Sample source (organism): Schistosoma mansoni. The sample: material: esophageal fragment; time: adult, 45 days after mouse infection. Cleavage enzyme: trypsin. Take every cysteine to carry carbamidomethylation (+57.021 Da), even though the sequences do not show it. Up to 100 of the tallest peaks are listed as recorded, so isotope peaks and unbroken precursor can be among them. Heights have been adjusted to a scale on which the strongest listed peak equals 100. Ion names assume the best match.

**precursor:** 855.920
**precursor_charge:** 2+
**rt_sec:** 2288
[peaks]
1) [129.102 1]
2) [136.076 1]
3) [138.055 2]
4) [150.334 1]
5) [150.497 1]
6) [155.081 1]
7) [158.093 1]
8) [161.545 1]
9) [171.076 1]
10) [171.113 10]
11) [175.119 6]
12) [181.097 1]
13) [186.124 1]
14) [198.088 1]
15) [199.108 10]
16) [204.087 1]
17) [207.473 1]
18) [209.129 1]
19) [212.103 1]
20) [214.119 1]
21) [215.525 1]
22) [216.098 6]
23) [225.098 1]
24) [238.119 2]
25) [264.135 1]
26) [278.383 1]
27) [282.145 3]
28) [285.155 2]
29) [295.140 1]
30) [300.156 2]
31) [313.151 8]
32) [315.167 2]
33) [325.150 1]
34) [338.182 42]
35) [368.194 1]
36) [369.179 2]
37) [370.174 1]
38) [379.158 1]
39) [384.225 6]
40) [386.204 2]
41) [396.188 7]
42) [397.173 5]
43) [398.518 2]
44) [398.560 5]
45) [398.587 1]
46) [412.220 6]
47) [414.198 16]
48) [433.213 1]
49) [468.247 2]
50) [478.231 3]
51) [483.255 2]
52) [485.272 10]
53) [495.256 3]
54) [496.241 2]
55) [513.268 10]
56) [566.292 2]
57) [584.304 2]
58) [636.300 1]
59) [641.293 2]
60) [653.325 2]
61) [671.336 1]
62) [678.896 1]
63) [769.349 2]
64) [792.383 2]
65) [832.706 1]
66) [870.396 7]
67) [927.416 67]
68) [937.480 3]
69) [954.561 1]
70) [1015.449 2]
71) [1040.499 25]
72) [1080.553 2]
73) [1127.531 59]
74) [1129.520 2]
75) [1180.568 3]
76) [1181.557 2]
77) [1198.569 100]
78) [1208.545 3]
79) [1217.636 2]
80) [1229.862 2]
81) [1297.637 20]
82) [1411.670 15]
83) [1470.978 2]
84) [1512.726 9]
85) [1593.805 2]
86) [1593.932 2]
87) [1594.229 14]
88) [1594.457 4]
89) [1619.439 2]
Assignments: 136.076 immonium Y, 158.093 y1-NH3, 171.113 a2, 175.119 y1, 181.097 b2-H2O, 186.124 int(NV-CO), 198.088 int(TN-H2O), 199.108 b2, 214.119 int(NV), 216.098 int(TN), 282.145 b3-H2O, 285.155 int(NVA), 295.140 int(PTN-H2O), 300.156 b3, 313.151 int(PTN), 315.167 int(TNV), 338.182 y2, 386.204 a4, 396.188 b4-H2O, 397.173 b4-NH3, 412.220 int(PTNV), 414.198 b4, 483.255 int(PTNVA), 485.272 a5, 495.256 b5-H2O, 496.241 b5-NH3, 513.268 b5, 566.292 b6-H2O, 584.304 b6, 641.293 y5, 653.325 b7-H2O, 671.336 b7, 769.349 y6, 870.396 y7, 927.416 y8, 1040.499 y9, 1127.531 y10, 1180.568 y11-H2O, 1198.569 y11, 1297.637 y12, 1411.670 y13, 1512.726 y14
Proposed peptide: TPTNVASIGTQTSDYR
Confidence: 99%
Other candidates: none close
PTMs: none
Elemental formula: C71H115N21O28
Calculated monoisotopic mass: 1709.8220 Da
Cleavages seen: 12 of 15
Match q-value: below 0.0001
Measured neutral mass: 1709.825 Da